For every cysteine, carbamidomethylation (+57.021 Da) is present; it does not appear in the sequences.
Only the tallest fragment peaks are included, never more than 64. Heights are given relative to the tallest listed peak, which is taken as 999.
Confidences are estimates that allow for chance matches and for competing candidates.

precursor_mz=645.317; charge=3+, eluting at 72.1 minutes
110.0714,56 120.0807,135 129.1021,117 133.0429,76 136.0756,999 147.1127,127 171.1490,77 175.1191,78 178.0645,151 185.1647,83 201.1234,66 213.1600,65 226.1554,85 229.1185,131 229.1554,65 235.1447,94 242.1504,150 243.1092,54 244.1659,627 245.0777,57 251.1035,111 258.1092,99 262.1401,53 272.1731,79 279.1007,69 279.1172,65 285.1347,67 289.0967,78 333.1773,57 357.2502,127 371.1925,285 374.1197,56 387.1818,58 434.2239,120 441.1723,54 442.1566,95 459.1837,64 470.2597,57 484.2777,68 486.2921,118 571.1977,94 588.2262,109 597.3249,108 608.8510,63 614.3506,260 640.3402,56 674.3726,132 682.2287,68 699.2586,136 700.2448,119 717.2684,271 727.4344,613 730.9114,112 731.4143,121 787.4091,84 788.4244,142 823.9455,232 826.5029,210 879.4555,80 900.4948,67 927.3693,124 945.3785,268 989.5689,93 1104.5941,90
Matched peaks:
- 147.1127: y1
- 244.1659: y2
- 357.2502: y3
- 486.2921: y4
- 614.3506: y5
- 727.4344: y6
- 826.5029: y7
- 989.5689: y8
- 1104.5941: y9
- 243.1092: b2
- 459.1837: b4
- 588.2262: b5
- 717.2684: b6
- 945.3785: b8
- 129.1021: y1-H2O
- 226.1554: y2-H2O
- 597.3249: y5-NH3
- 441.1723: b4-H2O
- 442.1566: b4-NH3
- 571.1977: b5-NH3
- 699.2586: b6-H2O
- 700.2448: b6-NH3
- 927.3693: b8-H2O
- 185.1647: internal-VL-CO
- 201.1234: internal-ID-CO
- 213.1600: internal-VL
- 229.1185: internal-ID
- 242.1504: internal-LQ
- 245.0777: internal-DE
- 258.1092: internal-QE
- 371.1925: internal-LQE
- 374.1197: internal-DEE
- 470.2597: internal-VLQE
- 484.2777: internal-LQEL
- 136.0756: immonium Y
Proposed sequence: QNTDEEIDYVLQELPK
Confidence in the match: confident
Molecular formula: C84H132N20O32; Share of listed intensity explained: 70%; Bond coverage: 13 of 15; Protein: Cysteine desulfurase IscS (nifS, A0A857DIL3); Residues: 358-373; Precursor neutral mass: 1932.929 Da; Residues whose order the peaks leave open: Q1-N2, T3-D4

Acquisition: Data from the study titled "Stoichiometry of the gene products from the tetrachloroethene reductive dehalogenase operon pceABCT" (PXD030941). Sampled organism(s): Dehalobacter restrictus. Digestion protease: trypsin. Instrument and fragmentation method: Orbitrap Exploris 480, HCD.